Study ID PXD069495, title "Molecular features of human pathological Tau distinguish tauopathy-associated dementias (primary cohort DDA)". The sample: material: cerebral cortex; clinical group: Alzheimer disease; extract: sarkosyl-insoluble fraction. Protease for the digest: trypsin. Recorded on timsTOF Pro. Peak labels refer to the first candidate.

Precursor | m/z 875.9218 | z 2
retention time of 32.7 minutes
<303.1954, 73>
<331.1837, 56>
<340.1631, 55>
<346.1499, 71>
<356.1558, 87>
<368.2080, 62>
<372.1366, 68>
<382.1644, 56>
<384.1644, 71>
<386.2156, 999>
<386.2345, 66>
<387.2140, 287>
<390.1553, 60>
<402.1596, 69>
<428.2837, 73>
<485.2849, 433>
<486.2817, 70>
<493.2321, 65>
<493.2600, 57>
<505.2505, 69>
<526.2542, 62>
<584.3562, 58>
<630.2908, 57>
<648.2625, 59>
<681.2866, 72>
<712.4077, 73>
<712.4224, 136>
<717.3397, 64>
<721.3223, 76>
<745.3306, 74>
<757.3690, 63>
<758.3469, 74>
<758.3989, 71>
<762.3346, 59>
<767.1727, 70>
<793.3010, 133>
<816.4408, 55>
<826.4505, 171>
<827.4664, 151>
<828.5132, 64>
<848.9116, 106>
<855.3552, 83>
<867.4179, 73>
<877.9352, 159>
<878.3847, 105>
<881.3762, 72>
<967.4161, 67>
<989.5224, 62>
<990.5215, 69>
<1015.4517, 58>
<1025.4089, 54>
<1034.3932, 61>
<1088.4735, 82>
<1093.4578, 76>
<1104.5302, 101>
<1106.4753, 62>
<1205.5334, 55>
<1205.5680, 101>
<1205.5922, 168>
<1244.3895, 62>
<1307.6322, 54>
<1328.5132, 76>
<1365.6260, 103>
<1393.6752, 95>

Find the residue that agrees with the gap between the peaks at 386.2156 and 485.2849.
The match is valine (V): gap 99.0693, residue mass 99.0684.

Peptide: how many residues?
16 residues in total.

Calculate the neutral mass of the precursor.
The value is 1749.829 Da, the product of (m/z − 1.00728) and 2.

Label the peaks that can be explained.
386.2156 = y(3)+ +PNR; 485.2849 = y(4)+ +V; 584.3562 = y(5)+ +V; 712.4077 = y(6)+ +Q; 826.4505 = y(7)+ +N; 989.5224 = y(8)+ +Y; 1104.5302 = y(9)+ +D; 1205.5922 = y(10)+ +T; 1393.6752 = y(12)+ +ST; 762.3346 = b(8)+; 1365.6260 = b(13)+; 368.2080 = y(3)-H2O+; 340.1631 = b(4)-H2O+; 867.4179 = p-NH3++; 990.5215 = y(8)+ isotope

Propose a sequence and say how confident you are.
AASQSTTDYNQVVPNR (prob. 99%)

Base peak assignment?
The annotation at m/z 386.2156 is y(3)+, which stands for the last 3 residues (PNR), charge 1+.

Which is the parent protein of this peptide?
Rho GTPase-activating protein 21 (ARHGAP21, Q5T5U3), residues 417 to 432.

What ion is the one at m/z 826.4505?
What appears at m/z 826.4505 is y(7)+, namely the last 7 residues (NQVVPNR), charge 1+.

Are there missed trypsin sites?
Missed sites: 0.